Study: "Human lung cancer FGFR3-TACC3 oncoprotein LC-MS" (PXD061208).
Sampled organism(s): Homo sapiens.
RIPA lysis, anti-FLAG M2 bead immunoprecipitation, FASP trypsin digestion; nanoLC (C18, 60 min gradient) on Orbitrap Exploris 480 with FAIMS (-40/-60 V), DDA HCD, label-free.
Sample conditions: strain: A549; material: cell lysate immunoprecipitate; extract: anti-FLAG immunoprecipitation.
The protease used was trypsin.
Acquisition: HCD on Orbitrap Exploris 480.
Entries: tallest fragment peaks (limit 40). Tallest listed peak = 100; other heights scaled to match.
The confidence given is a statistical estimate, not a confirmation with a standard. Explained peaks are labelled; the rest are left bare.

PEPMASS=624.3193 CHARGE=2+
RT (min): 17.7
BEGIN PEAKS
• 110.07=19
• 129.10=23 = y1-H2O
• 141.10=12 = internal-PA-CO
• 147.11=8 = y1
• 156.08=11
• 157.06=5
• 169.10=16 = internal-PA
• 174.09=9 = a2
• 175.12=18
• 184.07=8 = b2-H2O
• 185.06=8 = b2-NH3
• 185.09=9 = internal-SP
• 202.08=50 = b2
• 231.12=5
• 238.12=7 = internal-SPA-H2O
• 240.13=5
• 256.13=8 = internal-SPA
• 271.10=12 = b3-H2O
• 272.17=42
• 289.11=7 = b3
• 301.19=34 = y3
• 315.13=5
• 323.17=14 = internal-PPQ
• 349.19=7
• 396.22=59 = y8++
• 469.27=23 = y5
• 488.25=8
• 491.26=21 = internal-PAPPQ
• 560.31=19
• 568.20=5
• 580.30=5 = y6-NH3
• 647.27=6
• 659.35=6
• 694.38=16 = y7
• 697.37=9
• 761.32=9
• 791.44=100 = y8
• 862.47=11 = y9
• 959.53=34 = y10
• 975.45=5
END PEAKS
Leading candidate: NSSPAPPQPAPGK (prob. 99%)
PTMs: none; Matched intensity: 73%; Cleavages seen: 8 of 12; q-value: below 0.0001; Protein match: Cyclin-dependent kinase 12 (CDK12, Q9NYV4); Residues: 1081-1093; Taxon: Homo sapiens; Residues the ladder does not order: N1-S2, P7-Q8, P9-A10, P11-G12